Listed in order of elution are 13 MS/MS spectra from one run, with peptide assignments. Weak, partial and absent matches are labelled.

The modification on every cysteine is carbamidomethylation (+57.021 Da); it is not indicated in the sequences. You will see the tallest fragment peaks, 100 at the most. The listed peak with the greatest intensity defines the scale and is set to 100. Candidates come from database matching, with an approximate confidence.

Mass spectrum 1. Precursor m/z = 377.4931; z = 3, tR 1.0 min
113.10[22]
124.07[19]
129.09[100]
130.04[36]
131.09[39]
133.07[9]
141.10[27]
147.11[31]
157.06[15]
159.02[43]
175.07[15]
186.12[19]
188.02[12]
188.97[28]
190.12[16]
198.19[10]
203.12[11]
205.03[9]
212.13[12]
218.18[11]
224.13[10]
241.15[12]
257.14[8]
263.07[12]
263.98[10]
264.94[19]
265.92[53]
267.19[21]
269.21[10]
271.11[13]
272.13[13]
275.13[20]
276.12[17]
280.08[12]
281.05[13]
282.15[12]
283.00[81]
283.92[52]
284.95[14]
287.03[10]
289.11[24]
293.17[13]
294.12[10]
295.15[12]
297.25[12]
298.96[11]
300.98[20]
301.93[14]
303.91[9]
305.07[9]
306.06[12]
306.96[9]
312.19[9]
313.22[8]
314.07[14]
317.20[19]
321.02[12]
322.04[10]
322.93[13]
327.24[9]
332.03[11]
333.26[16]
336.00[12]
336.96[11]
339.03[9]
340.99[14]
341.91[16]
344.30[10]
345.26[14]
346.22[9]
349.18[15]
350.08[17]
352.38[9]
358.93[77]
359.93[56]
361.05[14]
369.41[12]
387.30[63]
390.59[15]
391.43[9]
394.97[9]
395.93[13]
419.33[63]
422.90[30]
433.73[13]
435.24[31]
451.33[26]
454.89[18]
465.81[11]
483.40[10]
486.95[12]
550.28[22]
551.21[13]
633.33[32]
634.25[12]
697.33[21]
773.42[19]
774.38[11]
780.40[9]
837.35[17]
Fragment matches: y_1 147.11, y_2 275.13, y_3 435.24, y_4 550.28, y_5 697.33, y_6++ 422.90, y_7++ 451.33, b_2 159.02, y_1-H2O 129.09, b_2-H2O 141.10, b_3-H2O 212.13, a_2 131.09
Peptide matches: {"TGAGM[+15.9949]M[+15.9949]DCKK": "99%"}

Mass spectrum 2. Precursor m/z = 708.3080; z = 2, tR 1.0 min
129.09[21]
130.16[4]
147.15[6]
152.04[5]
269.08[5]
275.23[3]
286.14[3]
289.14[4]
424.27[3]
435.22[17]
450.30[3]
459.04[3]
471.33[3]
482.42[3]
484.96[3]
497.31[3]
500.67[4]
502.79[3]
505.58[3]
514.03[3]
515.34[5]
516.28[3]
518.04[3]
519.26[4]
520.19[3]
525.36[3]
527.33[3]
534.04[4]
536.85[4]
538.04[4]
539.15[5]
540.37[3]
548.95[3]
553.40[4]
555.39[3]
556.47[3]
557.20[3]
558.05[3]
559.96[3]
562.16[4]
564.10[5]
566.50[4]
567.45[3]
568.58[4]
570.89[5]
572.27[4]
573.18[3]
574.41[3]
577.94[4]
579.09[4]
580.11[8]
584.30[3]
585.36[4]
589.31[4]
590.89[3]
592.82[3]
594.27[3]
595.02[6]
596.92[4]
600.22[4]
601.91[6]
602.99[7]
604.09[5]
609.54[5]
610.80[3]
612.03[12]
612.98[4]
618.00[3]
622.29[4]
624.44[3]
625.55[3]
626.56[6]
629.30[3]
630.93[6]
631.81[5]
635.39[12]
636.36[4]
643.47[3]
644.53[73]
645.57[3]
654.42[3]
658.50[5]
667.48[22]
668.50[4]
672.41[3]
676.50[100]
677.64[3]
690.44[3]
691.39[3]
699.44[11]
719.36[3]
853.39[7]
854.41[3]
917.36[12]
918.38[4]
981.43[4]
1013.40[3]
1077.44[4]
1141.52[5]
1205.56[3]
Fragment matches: y_1 147.15, y_2 275.23, y_3 435.22, b_2 286.14, b_6 572.27, b_7 719.36, b_9 981.43, b_10 1141.52, y_1-H2O 129.09, b_2-NH3 269.08, b_5-H2O 497.31, b_6-NH3 555.39, prec-H2O++ 699.44
Peptide matches: {"ERTGAGM[+15.9949]M[+15.9949]DCKK": "90%"}

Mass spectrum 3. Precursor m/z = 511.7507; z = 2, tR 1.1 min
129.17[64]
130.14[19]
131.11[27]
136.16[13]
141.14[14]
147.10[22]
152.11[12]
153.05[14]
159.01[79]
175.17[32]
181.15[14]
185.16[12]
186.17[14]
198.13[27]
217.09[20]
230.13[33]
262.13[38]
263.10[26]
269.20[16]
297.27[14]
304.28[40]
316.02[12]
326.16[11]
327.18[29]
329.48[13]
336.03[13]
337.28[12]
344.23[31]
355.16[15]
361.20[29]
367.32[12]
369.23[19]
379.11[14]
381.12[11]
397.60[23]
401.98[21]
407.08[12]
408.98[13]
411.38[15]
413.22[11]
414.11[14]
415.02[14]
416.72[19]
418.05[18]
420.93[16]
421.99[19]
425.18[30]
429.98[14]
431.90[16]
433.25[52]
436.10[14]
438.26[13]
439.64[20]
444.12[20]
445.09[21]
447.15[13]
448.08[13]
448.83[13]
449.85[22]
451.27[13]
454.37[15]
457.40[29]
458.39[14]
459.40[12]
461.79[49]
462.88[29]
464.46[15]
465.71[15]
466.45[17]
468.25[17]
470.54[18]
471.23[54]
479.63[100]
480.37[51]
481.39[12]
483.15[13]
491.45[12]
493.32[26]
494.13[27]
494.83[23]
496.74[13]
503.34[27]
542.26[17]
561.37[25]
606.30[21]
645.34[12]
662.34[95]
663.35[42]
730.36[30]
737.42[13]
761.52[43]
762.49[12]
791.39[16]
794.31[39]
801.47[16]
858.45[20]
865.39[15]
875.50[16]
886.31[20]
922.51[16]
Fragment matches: y_1 175.17, y_2 304.28, y_3 433.25, y_4 561.37, y_5 662.34, y_6 761.52, y_7 875.50, b_2 262.13, b_3 361.20, y_5-NH3 645.34, y_7-NH3 858.45, b_3-NH3 344.23, y_5 iso1 663.35, y_6 iso1 762.49
Peptide matches: {"M[+15.9949]NVTKEER": "99%"}

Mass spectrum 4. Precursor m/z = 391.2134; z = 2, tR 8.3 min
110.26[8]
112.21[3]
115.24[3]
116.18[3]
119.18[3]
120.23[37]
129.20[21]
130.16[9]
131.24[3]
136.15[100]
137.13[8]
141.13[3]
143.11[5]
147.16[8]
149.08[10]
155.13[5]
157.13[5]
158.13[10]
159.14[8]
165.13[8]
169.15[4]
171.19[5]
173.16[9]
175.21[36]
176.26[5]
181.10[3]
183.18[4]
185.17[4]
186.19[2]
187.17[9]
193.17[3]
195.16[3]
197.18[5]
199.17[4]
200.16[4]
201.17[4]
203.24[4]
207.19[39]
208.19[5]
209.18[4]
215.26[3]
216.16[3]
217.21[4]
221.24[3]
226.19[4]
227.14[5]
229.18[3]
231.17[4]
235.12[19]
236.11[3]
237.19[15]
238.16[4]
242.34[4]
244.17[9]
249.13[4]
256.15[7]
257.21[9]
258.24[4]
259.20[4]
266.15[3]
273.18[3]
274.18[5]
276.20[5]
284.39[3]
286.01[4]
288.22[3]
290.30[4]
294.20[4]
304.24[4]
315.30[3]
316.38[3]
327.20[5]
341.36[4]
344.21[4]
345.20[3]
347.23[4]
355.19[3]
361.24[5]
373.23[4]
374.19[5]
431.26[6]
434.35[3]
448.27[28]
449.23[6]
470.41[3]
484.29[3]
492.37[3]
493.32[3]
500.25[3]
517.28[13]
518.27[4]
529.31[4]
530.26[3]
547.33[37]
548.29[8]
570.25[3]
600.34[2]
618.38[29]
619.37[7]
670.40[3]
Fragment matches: y_1 175.21, y_2 274.18, y_3 361.24, y_4 448.27, y_5 547.33, y_6 618.38, b_2 235.12, y_1-NH3 158.13, y_2-NH3 257.21, y_5-H2O 529.31, y_6-H2O 600.34, a_2 207.19, y_4 iso1 449.23, y_5 iso1 548.29, y_6 iso1 619.37
Peptide matches: {"YAVSSVR": "99%"}

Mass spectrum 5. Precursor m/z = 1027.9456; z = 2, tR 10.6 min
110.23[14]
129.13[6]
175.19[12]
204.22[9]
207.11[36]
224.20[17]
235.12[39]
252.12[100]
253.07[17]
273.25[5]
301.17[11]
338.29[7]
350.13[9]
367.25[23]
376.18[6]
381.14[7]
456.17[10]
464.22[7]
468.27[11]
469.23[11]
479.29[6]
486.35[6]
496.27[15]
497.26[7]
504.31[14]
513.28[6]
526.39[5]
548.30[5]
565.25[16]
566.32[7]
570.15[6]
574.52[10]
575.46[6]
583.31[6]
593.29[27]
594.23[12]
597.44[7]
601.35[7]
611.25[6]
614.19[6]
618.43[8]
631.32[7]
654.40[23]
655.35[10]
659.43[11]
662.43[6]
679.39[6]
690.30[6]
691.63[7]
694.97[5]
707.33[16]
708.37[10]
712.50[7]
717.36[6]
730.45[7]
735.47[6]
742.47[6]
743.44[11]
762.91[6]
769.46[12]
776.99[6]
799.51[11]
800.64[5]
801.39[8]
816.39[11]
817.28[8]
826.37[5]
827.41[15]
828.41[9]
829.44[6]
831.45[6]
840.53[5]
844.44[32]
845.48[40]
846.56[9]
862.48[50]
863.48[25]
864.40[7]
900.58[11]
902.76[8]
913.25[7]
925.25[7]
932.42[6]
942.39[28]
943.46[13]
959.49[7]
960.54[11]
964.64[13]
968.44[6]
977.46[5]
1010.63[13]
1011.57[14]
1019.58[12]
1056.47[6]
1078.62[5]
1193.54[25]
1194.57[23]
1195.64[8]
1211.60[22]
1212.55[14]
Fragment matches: y_2 204.22, y_3 367.25, y_4 504.31, y_5 618.43, y_7 862.48, y_8 977.46, y_10 1211.60, b_2 252.12, b_4 464.22, b_5 593.29, b_6 707.33, b_9 1078.62, b_10 1193.54, y_1-H2O 129.13, y_3-NH3 350.13, y_4-H2O 486.35, y_5-NH3 601.35, b_2-NH3 235.12, b_6-NH3 690.30, b_7-H2O 826.37, b_7-NH3 827.41, a_2 224.20, a_5 565.25, a_6 679.39, a_7 816.39, b_7 or y_7-H2O 844.44, b_5 iso1 594.23, b_7-NH3 iso1 828.41, y_7 iso1 863.48, y_10 iso1 1212.55
Peptide matches: {"HNPDENHPHDPFNHYGK": "99%"}

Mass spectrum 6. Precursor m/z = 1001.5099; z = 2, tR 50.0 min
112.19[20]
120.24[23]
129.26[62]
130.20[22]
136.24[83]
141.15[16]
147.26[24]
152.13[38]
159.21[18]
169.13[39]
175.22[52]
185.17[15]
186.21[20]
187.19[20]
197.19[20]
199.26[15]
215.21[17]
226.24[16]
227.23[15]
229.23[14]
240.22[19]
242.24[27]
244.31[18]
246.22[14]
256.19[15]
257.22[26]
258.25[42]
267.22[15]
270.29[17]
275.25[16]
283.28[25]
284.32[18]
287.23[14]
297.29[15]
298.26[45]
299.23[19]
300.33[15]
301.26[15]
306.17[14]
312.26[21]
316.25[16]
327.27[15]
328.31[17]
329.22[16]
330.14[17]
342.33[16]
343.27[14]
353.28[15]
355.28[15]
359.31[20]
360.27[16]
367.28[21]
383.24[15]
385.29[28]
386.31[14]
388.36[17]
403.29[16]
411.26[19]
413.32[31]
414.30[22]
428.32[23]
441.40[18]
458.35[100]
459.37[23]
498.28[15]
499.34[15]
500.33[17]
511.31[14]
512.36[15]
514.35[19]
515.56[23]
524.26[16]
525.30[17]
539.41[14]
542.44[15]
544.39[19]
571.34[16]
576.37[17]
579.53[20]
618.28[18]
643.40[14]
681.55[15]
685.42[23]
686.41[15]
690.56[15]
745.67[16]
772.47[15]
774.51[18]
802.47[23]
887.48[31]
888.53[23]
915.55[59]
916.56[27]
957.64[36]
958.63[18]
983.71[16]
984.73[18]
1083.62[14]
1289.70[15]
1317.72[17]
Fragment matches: y_1 147.26, y_2 275.25, y_3 388.36, y_6 685.42, y_7 772.47, y_10++ 544.39, b_3 343.27, b_4 458.35, b_7 802.47, b_8 915.55, b_10 1083.62, b_12 1317.72, y_2-H2O 257.22, y_2-NH3 258.25, y_4-NH3 500.33, b_2-NH3 197.19, b_5-H2O 511.31, b_5-NH3 512.36, a_1 129.26, a_2 186.21, a_7 774.51, a_8 887.48, imm F 120.24, imm W 159.21, b_4 iso1 459.37, b_8 iso1 916.56
Peptide matches: {"RGEDASWLPAFSPAELQK": "99%"}

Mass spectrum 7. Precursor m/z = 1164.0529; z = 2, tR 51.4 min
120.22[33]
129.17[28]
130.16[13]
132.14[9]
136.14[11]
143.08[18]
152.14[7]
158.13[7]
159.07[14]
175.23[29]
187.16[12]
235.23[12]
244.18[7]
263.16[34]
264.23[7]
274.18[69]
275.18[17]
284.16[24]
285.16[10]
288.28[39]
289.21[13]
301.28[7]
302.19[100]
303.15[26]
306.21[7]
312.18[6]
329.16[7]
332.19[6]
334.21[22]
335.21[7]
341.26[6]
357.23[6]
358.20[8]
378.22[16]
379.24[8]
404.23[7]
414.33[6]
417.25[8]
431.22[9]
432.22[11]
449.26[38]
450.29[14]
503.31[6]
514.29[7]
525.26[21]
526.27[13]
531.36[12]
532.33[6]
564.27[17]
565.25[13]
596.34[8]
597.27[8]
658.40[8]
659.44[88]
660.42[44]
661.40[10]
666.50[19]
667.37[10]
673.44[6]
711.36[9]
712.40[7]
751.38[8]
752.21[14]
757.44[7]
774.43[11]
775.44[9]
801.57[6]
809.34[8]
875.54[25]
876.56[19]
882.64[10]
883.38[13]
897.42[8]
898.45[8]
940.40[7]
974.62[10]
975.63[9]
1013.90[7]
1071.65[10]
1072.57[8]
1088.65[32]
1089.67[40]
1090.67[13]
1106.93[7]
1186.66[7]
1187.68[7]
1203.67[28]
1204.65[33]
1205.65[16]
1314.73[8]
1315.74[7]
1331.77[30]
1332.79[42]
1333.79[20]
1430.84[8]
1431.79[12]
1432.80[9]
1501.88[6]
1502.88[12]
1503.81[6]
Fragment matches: y_1 175.23, y_2 288.28, y_3 417.25, y_4 531.36, y_5 659.44, y_6 774.43, y_7 875.54, y_8 974.62, y_9 1088.65, y_10 1203.67, y_11 1331.77, y_11++ 666.50, y_12 1430.84, y_13 1501.88, y_13++ 751.38, y_15++ 882.64, b_2 302.19, b_3 449.26, b_4 564.27, b_5 711.36, b_7 897.42, y_1-NH3 158.13, y_4-NH3 514.29, y_6-NH3 757.44, y_9-NH3 1071.65, y_10-NH3 1186.66, y_11-NH3 1314.73, b_2-H2O 284.16, b_3-H2O 431.22, a_2 274.18, b_6-NH3 or y_14++ 809.34, imm F 120.22, imm W 159.07, b_3 iso1 450.29, y_5 iso1 660.42, y_9-NH3 iso1 1072.57, y_10-NH3 iso1 1187.68, y_11-NH3 iso1 1315.74
Peptide matches: {"DWFDFDAVKDNVTDKNELR": "99%"}

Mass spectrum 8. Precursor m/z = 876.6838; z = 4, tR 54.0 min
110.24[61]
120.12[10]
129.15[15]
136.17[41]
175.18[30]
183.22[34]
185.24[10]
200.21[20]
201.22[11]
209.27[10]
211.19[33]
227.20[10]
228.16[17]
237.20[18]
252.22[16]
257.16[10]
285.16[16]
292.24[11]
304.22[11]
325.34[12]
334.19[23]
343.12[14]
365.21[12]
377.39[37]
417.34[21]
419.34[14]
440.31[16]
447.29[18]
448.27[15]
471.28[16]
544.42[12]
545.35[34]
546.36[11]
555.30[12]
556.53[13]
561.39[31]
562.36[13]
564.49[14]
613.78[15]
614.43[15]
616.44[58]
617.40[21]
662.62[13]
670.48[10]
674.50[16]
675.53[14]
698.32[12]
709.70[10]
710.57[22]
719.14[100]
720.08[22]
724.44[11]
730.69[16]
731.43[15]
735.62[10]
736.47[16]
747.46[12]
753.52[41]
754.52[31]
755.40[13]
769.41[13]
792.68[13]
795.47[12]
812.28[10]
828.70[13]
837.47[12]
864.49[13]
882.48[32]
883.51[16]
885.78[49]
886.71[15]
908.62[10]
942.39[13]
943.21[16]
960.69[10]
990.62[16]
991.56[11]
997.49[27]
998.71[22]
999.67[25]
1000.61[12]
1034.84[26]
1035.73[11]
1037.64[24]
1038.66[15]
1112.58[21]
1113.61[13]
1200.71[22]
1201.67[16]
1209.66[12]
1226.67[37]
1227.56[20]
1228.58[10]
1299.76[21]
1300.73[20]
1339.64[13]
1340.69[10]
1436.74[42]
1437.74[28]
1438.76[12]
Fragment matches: y_1 175.18, y_2 304.22, y_3 417.34, y_3++ 209.27, y_4 545.35, y_5 616.44, y_6 753.52, y_6++ 377.39, y_7 882.48, y_8 997.49, y_9 1112.58, y_10 1226.67, y_11 1339.64, y_11++ 670.48, y_12 1436.74, b_2 211.19, b_4 447.29, b_5 561.39, b_6 674.50, b_7 837.47, b_8 908.62, b_9 1037.64, b_10 1200.71, b_11 1299.76, b_15++ 885.78, y_6-NH3 736.47, y_7-H2O 864.49, b_3-H2O 292.24, a_2 183.22, b_7++ or a_4 419.34, b_12++ or y_12++ 719.14, y_18++ or b_18++ 1034.84, imm H 110.24, imm F 120.12, imm Y 136.17, y_4 iso1 546.36, b_5 iso1 562.36, y_5 iso1 617.40, y_7 iso1 883.51, b_9 iso1 1038.66, y_9 iso1 1113.61, b_10 iso1 1201.67, y_10 iso1 1227.56, b_11 iso1 1300.73, y_11 iso1 1340.69, y_12 iso1 1437.74
Peptide matches: {"LPVHNIYAEYVHFADLNAPLNDDEHAQLER": "99%"}

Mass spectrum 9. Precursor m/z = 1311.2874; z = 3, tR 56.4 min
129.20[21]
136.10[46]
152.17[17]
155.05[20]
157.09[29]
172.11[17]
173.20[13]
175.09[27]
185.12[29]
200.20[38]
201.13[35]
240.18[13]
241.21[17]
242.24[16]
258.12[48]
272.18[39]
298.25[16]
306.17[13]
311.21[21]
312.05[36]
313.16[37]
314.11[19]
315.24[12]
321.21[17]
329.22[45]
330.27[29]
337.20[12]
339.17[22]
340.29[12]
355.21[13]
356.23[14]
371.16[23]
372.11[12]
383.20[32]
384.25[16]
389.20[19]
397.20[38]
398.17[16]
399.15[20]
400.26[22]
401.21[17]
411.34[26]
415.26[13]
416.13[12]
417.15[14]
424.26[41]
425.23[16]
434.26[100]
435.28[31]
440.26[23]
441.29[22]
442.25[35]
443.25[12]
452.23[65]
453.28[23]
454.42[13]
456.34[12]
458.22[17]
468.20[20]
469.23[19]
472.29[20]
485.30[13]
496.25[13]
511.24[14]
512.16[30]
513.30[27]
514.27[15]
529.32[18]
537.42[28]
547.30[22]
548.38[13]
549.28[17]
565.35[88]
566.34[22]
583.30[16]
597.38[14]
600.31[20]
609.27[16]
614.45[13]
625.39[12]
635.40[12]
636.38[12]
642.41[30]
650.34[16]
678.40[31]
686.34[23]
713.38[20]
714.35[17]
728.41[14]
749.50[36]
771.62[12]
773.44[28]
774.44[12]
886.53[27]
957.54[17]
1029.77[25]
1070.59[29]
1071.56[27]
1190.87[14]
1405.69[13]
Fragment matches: y_1 175.09, y_2 306.17, y_3 434.26, y_4 549.28, y_5 686.34, y_6 773.44, y_7 886.53, y_8 957.54, y_9 1070.59, y_12 1405.69, y_17++ 1029.77, b_2 185.12, b_3 313.16, b_4 442.25, b_6 642.41, b_7 713.38, b_4-H2O 424.26, b_5-NH3 496.25, a_5 485.30, imm Y 136.10, y_3 iso1 435.28, b_4 iso1 443.25, y_6 iso1 774.44
Peptide matches: {"AIQEAEAYPGPSLIIAYSPCEEHGYDLALSHDQMR": "99%"}

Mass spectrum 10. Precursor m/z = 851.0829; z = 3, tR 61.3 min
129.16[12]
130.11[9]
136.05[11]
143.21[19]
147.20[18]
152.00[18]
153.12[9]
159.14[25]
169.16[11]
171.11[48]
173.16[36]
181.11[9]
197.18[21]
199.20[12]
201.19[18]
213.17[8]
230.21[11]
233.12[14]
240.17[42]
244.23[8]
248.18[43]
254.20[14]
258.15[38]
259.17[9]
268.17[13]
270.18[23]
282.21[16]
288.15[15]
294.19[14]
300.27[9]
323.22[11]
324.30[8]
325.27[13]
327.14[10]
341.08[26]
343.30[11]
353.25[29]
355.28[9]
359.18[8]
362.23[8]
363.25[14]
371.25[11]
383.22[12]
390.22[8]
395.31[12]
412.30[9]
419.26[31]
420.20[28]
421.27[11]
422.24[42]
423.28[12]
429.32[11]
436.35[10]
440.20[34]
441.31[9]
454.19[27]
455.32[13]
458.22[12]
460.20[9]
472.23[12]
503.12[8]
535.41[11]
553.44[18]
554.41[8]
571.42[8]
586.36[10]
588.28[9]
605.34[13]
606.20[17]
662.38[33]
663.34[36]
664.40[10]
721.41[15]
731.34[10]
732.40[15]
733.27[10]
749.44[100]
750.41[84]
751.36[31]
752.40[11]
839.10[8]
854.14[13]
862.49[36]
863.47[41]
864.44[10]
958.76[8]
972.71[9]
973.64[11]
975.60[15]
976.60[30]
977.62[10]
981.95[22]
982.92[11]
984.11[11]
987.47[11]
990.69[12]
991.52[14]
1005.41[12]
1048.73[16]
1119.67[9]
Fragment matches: y_1 147.20, y_6 586.36, y_9 976.60, b_2 201.19, b_3 258.15, b_4 395.31, b_9 863.47, b_16++ 854.14, b_3-H2O 240.17, a_2 173.16, a_3 230.21, b_9 iso1 864.44, y_9 iso1 977.62
Peptide matches: {"SIGHQDPGATSVMFM[+15.9949]MQMLALAAK": "40%", "SIGHQDPGATSVM[+15.9949]FMMQMLALAAK": "35%", "SIGHQDPGATSVMFMMQM[+15.9949]LALAAK": "5%", "SIGHQDPGATSVMFMM[+15.9949]QMLALAAK": "5%"}
The fragments leave the site open.

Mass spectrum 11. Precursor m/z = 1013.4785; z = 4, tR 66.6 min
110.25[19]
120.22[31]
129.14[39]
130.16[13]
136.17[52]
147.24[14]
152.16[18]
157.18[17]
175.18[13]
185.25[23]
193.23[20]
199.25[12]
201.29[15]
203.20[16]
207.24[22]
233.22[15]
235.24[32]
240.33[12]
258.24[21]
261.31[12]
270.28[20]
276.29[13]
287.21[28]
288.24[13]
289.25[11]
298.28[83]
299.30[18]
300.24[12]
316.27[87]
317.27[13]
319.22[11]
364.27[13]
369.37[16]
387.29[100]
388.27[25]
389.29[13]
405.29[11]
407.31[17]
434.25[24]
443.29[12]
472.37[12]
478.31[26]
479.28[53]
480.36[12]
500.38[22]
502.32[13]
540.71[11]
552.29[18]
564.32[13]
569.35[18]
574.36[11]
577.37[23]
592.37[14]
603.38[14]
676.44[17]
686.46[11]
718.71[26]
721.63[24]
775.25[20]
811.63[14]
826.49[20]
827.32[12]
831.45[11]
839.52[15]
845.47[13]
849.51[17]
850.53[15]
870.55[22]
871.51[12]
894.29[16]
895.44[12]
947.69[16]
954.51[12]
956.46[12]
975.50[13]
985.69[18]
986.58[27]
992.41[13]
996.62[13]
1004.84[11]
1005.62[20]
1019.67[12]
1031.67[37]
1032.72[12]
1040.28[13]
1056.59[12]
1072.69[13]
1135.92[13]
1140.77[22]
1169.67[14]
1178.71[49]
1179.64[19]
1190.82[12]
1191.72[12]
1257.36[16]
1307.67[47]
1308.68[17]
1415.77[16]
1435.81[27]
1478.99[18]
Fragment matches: y_1 147.24, y_2 276.29, y_3 407.31, y_4 478.31, y_5 577.37, y_6 676.44, y_8 870.55, y_9 985.69, y_10 1056.59, y_11 1169.67, y_13 1415.77, y_15++ 826.49, y_23++ 1257.36, b_2 203.20, b_3 316.27, b_4 387.29, b_5 500.38, y_1-H2O 129.14, y_2-H2O 258.24, b_3-H2O 298.28, b_7-H2O 686.46, a_2 175.18, a_5 472.37, imm H 110.25, imm F 120.22, imm Y 136.17, b_4 iso1 388.27, y_8 iso1 871.51
Peptide matches: {"DSLAIFGNDYPTEDGTGVRDYIHVMDLADGHVVAMEK": "99%"}

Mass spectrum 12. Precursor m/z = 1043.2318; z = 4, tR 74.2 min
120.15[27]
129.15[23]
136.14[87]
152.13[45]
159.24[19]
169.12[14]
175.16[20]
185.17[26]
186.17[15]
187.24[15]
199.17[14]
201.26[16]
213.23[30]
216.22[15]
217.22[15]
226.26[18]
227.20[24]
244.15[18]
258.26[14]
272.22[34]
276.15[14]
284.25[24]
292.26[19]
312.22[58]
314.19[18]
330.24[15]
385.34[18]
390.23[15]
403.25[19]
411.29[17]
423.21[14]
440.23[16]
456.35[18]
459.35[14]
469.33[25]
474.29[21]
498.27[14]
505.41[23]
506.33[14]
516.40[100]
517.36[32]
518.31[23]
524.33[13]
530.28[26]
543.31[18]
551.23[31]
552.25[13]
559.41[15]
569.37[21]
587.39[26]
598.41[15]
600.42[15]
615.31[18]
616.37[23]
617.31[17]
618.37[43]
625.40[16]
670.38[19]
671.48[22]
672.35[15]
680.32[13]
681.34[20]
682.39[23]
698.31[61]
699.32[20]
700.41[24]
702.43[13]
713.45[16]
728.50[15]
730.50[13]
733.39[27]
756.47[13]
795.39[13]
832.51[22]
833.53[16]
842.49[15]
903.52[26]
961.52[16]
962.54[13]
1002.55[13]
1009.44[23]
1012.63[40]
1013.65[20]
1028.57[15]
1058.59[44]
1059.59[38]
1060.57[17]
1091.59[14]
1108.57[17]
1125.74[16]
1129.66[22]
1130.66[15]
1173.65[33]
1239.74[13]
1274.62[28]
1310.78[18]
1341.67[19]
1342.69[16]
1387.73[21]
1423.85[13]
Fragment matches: y_4 469.33, y_5 600.42, y_6 713.45, y_7 842.49, y_9 1012.63, y_10 1125.74, y_11 1239.74, y_12 1310.78, y_13 1423.85, b_3 423.21, b_4 551.23, b_5 698.31, b_6 795.39, b_8 1009.44, b_9 1108.57, b_5-H2O 680.32, imm F 120.15, imm Y 136.14, b_4 iso1 552.25, b_5 iso1 699.32, y_9 iso1 1013.65
Peptide matches: {"CM[+15.9949]DQFPVDVYQGGAGTSVNM[+15.9949]NTNEVLANIGLELMGHQK": "90%"}

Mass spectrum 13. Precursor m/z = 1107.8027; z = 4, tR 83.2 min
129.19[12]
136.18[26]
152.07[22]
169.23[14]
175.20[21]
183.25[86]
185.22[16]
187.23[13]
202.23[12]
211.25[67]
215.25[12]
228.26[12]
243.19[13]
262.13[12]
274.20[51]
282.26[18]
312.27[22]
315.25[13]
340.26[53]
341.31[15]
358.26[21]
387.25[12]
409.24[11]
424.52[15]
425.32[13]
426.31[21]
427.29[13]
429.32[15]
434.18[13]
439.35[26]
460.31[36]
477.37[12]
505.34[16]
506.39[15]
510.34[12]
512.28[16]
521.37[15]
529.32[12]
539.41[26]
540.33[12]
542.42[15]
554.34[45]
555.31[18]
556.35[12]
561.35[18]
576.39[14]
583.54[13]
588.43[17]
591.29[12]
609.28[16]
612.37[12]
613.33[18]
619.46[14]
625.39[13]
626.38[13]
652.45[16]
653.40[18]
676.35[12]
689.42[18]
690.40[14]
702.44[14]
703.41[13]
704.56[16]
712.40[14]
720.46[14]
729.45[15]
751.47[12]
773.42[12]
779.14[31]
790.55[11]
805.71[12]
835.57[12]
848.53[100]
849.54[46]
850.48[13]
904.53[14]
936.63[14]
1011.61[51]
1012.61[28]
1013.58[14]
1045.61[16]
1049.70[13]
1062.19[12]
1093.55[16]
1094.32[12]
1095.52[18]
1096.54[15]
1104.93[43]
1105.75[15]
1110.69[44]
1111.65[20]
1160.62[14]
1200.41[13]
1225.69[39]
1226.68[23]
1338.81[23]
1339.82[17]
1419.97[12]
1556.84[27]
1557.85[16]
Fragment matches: y_1 175.20, y_2 274.20, y_3++ 202.23, y_4 460.31, y_5 588.43, y_6 751.47, y_7 848.53, y_8 1011.61, y_9 1110.69, y_10 1225.69, y_10++ 613.33, y_11 1338.81, y_14++ 805.71, y_18++ 1049.70, y_21++ 1200.41, b_2 185.22, b_3 282.26, b_5 542.42, b_6 689.42, b_8 904.53, imm Y 136.18, y_7 iso1 849.54, y_8 iso1 1012.61, y_9 iso1 1111.65, y_10 iso1 1226.68, y_11 iso1 1339.82
Peptide matches: {"IAPIFFNTMEDAGALPIEVDVSNLNM[+15.9949]GDVIDVYPYKGEVR": "80%", "IAPIFFNTM[+15.9949]EDAGALPIEVDVSNLNMGDVIDVYPYKGEVR": "15%"}
The fragments leave the site open.

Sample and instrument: Material from Escherichia coli was analysed. Recorded for this sample: material: cell pellet; medium: Mueller-Hinton II broth; time: overnight culture. The proteins underwent trypsin digestion. MS2 spectra: HCD, acquired on Orbitrap Fusion Lumos. Low-resolution MS/MS; allow 0.5 m/z on fragment masses.